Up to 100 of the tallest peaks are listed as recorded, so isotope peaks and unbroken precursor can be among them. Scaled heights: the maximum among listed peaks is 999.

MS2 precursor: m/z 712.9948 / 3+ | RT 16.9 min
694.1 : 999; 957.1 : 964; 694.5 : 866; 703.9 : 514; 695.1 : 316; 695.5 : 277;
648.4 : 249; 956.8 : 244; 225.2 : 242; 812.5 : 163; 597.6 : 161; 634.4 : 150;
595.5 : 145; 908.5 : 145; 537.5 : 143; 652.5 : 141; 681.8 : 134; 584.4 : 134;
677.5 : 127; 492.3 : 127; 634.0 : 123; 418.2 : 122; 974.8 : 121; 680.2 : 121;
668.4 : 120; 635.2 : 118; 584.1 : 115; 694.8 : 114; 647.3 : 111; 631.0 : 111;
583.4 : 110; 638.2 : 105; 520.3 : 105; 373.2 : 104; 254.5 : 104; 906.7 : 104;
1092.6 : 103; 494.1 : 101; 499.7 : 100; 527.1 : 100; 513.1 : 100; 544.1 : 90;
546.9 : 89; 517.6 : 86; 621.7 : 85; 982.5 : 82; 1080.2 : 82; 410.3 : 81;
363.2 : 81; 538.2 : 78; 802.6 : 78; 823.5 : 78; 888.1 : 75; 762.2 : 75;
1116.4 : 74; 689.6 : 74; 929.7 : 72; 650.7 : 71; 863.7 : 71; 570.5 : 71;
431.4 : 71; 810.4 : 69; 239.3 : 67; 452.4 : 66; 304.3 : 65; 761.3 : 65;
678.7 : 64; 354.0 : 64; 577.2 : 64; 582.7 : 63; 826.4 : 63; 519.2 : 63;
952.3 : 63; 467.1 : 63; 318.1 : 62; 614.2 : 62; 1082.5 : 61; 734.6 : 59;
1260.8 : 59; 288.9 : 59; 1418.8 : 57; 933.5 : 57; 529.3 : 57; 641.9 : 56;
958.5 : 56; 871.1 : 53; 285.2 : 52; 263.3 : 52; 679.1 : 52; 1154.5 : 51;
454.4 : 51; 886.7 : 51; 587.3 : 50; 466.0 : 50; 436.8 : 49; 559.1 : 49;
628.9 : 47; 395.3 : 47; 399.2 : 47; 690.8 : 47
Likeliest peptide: SHPAPASAASSGAPADDKGDEAK
Assignment confidence: 99%
PTMs: none; Theoretical neutral mass: 2135.9720 Da; Error: -4.4 ppm; Intensity explained: 22%; Bonds covered: 11 of 22; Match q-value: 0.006; Organism: Prymnesium parvum; Neutral mass: 2135.963 Da
Ions assigned: 225.2 b2+, 373.2 y11+++, 519.2 y5+, 546.9 b13++, 587.3 y12++, 595.5 b14++, 621.7 y13-H2O++ or b15-H2O++, 631.0 y13++ or b15++, 647.3 y6+, 648.4 b7+, 762.2 y7+, 908.5 y20++, 957.1 y21++, 1092.6 b13+, 1116.4 y11+, 1418.8 y15+

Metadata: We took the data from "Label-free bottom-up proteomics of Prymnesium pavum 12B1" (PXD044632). Species of origin: Prymnesium parvum. Recorded for this sample: strain: 12B1; material: lyophilized cell pellet; extract: tryptic peptides (urea/SDS lysate). Enzymatic digestion was performed using trypsin. Data were collected with CID fragmentation on Orbitrap Fusion. Expect fragment mass errors of up to 0.5 m/z.